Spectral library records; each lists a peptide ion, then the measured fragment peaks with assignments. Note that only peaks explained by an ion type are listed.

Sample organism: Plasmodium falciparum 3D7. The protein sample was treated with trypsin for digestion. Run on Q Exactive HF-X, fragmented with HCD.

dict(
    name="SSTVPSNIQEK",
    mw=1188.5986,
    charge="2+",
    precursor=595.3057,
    mzs=[84.0453, 84.0815, 86.0972, 129.1030, 147.1128, 258.1091, 276.1201, 357.1774, 404.2161, 408.2163, 412.2219, 631.3416, 669.3206, 718.3687, 798.4037, 815.4282, 914.4838],
    intensities=[51, 108, 245, 241, 92, 759, 148, 183, 62, 141, 29, 34, 54, 57, 36, 999, 38],
    annotation=["imm. E-H2O", "imm. K-NH3", "imm. L/I", "y_1-H2O+", "y_1+", "b_3-H2O+", "b_3+", "b_4-H2O+", "y_3+", "y_7++", "int. PSNI", "y_5+", "int. PSNIQE", "y_6+", "y_7-NH3+", "y_7+", "y_8+"]
)
Chance of being right: 0.99

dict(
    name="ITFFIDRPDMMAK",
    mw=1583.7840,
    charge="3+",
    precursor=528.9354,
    mzs=[120.0813, 129.1025, 130.0864, 147.1131, 187.1446, 201.1238, 215.1390, 218.1501, 221.1285, 249.1236, 349.1911, 480.2294, 538.7640, 539.2613, 612.2991, 685.8308, 736.3556, 848.4177, 963.4312, 1076.5165, 1223.5730],
    intensities=[999, 590, 398, 542, 572, 674, 314, 333, 362, 195, 95, 143, 72, 95, 145, 265, 192, 51, 119, 119, 107],
    annotation=["imm. F", "y_1-H2O+", "y_1-NH3+", "y_1+", "a_2+", "y_2-NH3+", "b_2+", "y_2+", "int. TF-CO", "int. TF", "y_3+", "y_4+", "y_9++", "y_9++ M+1", "y_10++", "y_11++", "y_12++", "y_7+", "y_8+", "y_9+", "y_10+"]
)
Chance of being right: 0.99